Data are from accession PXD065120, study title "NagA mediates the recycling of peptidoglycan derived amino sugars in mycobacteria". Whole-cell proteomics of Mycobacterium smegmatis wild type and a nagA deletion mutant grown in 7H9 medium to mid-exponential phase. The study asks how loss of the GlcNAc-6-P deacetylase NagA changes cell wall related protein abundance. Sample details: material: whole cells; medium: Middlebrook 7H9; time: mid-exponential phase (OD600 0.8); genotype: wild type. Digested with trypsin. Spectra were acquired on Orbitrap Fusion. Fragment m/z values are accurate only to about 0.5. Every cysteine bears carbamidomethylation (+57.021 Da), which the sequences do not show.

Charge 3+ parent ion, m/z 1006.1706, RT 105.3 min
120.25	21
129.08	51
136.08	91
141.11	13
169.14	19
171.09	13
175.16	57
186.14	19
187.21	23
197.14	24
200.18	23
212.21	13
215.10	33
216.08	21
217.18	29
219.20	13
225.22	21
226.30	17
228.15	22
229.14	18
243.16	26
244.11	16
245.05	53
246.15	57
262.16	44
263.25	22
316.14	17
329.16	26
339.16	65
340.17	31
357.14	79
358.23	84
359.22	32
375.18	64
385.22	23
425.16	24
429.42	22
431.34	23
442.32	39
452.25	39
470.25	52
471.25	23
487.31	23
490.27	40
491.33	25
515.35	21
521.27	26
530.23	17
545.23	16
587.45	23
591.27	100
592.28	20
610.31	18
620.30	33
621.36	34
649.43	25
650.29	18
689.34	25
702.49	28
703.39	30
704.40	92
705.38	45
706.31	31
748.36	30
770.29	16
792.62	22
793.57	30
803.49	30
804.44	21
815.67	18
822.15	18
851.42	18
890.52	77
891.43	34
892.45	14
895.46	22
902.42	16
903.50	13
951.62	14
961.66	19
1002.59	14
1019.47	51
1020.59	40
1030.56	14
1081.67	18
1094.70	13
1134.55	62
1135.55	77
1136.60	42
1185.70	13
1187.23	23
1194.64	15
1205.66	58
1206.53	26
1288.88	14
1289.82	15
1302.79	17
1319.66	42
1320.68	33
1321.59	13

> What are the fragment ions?
mz,ion
175.16,y1
246.15,y2
375.18,y3
490.27,y4
591.27,y5
704.40,y6
803.49,y7
890.52,y8
1019.47,y9
1134.55,y10
1205.66,y11
1319.66,y12
243.16,b2
357.14,b3
470.25,b4
702.49,b6
228.15,y2-H2O
225.22,b2-H2O
339.16,b3-H2O
452.25,b4-H2O
215.10,a2
329.16,a3
120.25,Imm-F
136.08,Imm-Y
592.28,y5 M+1
705.38,y6 M+1
891.43,y8 M+1
1020.59,y9 M+1
1206.53,y11 M+1
1320.68,y12 M+1

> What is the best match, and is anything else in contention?
1) ELNLMTTKPFLYVFNADESVLTDEAR, 99%

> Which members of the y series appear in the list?
y1, y2, y3, y4, y5, y6, y7, y8, y9, y10, y11 and y12.

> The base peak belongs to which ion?
The ion y5 accounts for m/z 591.27: the last 5 residues (TDEAR), charge 1+.

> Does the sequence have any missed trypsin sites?
Missed cleavages: none.